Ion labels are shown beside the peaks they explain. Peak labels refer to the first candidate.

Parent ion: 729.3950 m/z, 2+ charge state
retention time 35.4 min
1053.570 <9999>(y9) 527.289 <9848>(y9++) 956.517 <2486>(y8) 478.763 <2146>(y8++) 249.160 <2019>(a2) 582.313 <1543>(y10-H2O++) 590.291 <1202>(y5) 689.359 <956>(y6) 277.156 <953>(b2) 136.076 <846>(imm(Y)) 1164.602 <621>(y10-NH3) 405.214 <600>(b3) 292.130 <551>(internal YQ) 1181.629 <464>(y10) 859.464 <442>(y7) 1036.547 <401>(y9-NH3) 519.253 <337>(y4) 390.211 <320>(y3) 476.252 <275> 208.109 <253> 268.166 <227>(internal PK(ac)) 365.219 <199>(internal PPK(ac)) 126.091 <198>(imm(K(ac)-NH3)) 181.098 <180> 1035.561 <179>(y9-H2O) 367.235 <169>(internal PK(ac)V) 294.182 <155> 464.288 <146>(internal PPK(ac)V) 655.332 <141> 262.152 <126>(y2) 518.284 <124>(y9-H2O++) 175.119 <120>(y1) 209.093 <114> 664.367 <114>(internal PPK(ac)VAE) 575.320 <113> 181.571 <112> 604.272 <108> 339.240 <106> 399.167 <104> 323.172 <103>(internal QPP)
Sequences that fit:
1. LYQPPK(ac)VAEQSR - firm
Mods: acetylation on K6; Calculated mass: 1456.7674 Da; Precursor mass error: +5.5 ppm; Intensity explained: 96%; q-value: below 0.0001; Organism: Saccharomyces cerevisiae; Observed mass: 1456.775 Da

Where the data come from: The specimen is from Saccharomyces cerevisiae. Sample details: material: cells; medium: medium lacking leucine and uracil. The proteins were cleaved with trypsin. MS instrument: Orbitrap Eclipse | fragmentation: HCD.